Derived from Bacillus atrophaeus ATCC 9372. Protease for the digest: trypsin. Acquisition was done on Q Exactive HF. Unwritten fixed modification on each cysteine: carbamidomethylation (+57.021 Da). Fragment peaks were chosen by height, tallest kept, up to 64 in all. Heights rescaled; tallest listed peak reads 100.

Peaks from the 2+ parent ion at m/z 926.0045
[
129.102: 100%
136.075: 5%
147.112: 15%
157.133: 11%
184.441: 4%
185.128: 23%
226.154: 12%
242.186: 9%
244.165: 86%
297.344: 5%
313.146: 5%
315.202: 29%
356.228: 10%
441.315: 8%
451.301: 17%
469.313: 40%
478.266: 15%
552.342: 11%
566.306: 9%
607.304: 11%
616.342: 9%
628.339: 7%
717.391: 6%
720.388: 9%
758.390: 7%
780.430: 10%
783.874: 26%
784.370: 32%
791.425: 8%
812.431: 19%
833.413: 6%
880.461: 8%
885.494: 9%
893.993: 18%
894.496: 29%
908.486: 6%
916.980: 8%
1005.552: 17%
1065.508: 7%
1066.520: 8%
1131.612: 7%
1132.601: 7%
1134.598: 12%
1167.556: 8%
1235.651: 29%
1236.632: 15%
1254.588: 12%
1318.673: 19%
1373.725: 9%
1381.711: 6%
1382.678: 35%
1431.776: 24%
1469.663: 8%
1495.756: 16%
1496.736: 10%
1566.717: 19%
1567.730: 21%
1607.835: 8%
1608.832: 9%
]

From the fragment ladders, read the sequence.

Taking the precursor at m/z 926.0045 with its charge of 2+, we get a neutral mass of 1849.994 Da.

y series read C-terminus first; origin at water plus a proton (19.018):
y1 147.112: +128.094 = K
y2 244.165: +97.053 = P
y3 315.202: +71.037 = A
y4 478.266: +163.064 = Y
y5 607.304: +129.038 = E
y6 720.388: +113.084 = L/I
y7 791.425: +71.037 = A
y9 1005.552: +214.127 = perhaps L/I + T (order unknown)
y10 1134.598: +129.046 = E
y11 1235.651: +101.053 = T
y12 1382.678: +147.027 = M(+15.99)
y13 1495.756: +113.078 = L/I
Last y ion to MH+: 355.25 = a gap of unknown composition

b ladder as read from the N-terminus, with a proton (1.007) as the base:
b 356.228: +355.221 = a gap of unknown composition
b 469.313: +113.085 = L/I
b 616.342: +147.029 = M(+15.99)
b 717.391: +101.049 = T
b 1131.612: +414.221 = a gap of unknown composition
b 1373.725: +242.113 = perhaps E + L/I, or N + Q (order unknown)
b 1607.835: +234.110 = perhaps A + Y, or F + S, or H + P (order unknown)
The whole peptide (MH+ - H2O) lies 225.16 above the last b ion, matching perhaps K + P (order unknown)

Combined: [355.221 Da]LM[+15.9949]TE[214.127 Da]ALEYAPK. These steps give only the mass of each gap. Mass does not tell L from I, so L stands for either.

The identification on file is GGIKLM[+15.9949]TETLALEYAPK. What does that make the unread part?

355.221 = GGIK (calculated 355.222)
214.127 = TL (calculated 214.132)
Its calculated mass is 1849.986 Da, and the precursor gives 1849.994.

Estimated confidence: 99%
Fragment matches:
m/z 129.102: y1-H2O
m/z 136.075: Y immonium
m/z 147.112: y1
m/z 157.133: internal LA-CO
m/z 185.128: internal LA
m/z 226.154: y2-H2O
m/z 242.186: internal IK
m/z 244.165: y2
m/z 315.202: y3
m/z 356.228: b4
m/z 441.315: a5
m/z 451.301: b5-H2O
m/z 469.313: b5
m/z 478.266: y4
m/z 566.306: b11++
m/z 607.304: y5
m/z 616.342: b6
m/z 717.391: b7
m/z 720.388: y6
m/z 780.430: y14-CH4SO++
m/z 791.425: y7
m/z 812.431: y14++
m/z 893.993: parent-CH4SO++
m/z 894.496: parent-CH4SO++ iso1
m/z 916.980: parent-H2O++
m/z 1005.552: y9
m/z 1131.612: b11
m/z 1134.598: y10
m/z 1235.651: y11
m/z 1318.673: y12-CH4SO
m/z 1373.725: b13
m/z 1382.678: y12
m/z 1495.756: y13
m/z 1607.835: b15
m/z 1608.832: b15 iso1